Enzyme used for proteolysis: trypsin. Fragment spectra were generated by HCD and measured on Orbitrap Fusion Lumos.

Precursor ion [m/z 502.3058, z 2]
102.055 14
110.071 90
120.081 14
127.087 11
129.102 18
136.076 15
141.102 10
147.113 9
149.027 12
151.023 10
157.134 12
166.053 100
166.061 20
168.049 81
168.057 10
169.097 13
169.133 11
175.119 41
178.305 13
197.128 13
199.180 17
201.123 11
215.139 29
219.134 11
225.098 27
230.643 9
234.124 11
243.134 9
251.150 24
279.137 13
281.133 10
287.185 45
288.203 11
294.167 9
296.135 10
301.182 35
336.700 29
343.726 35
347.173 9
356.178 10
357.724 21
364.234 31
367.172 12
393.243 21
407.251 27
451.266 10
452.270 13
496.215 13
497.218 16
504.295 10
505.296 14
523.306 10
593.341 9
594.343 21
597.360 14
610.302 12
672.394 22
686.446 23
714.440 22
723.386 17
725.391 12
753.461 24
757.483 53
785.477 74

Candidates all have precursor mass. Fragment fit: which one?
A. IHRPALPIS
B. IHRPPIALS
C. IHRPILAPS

(B)
Looking at matched b and y ions, we get 8 for A, 10 for B and 5 for C.

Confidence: 0.99
Peak labels: {"immonium H": 110.071, "b7": 785.477, "a7": 757.483, "b5++": 301.182, "b3": 407.251, "y7": 753.461, "b2": 251.150, "a6": 686.446, "b6": 714.440, "b7++": 393.243, "b6++": 357.724, "y6": 597.360, "y2-H2O": 201.123, "y2": 219.134}